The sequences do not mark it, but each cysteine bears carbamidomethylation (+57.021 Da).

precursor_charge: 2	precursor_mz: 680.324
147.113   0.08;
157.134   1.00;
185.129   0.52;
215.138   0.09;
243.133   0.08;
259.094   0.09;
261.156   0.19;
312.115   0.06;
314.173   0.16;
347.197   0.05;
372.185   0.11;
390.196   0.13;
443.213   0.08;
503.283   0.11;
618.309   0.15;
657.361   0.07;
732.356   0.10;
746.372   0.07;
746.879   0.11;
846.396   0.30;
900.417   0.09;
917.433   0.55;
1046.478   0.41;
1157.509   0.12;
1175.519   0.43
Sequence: ALEEANNDLENK
Assignment confidence: firm, 99%
PTMs: none; Formula: C55H90N16O24; Calculated mass: 1358.6314 Da; Cleavages seen: 10 of 11; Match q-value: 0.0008; Protein's organism: Homo sapiens; Observed mass: 1358.633 Da; Order not fixed by the main ion series: A1-L2
Marked peaks:
- 147.113: y1
- 157.134: a2
- 185.129: b2
- 215.138: LE-CO internal
- 243.133: LE internal
- 259.094: EE internal
- 261.156: y2
- 314.173: b3
- 372.185: y3-H2O
- 390.196: y3
- 443.213: b4
- 503.283: y4
- 618.309: y5
- 732.356: y6
- 846.396: y7
- 917.433: y8
- 1046.478: y9
- 1157.509: y10-H2O
- 1175.519: y10

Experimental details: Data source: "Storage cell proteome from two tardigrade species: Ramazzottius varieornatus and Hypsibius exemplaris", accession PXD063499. The study's record names Ramazzottius varieornatus and Hypsibius exemplaris. Recorded for this sample: material: storage cells; treatment: starved 48 h. Enzyme: trypsin. Measured on Orbitrap Exploris 480 (HCD).